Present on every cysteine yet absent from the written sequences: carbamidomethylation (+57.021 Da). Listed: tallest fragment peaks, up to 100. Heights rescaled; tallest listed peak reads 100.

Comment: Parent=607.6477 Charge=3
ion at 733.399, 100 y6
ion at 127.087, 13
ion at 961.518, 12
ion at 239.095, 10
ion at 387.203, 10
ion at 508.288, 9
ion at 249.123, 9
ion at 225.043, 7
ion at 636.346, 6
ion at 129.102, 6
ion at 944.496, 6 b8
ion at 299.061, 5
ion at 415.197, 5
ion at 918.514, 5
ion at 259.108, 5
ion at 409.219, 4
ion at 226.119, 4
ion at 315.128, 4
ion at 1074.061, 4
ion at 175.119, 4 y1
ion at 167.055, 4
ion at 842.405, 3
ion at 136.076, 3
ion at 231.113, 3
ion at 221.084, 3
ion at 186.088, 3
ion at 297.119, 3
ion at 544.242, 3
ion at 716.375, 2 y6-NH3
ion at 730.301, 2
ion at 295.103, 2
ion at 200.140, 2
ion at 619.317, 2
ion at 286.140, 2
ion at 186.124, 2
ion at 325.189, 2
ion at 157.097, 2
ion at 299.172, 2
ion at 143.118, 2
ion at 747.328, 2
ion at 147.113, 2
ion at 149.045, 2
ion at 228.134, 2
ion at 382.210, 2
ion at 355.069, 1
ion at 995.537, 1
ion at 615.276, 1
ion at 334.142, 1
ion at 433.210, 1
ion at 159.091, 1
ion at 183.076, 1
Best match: KPVM[+15.9949]GVCRGSQM[+15.9949]LGLR
How sure: 0.60

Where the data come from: Taxon: Pseudomonas aeruginosa BWHPSA046. Recorded for this sample: strain: PAO1; material: total cell lysate; extract: streptavidin enrichment of desthiobiotin-clicked proteins. Proteins were subjected to digestion with trypsin. Spectrometer: Q Exactive Plus. The software merged each recognised isotope cluster into one peak at charge 1.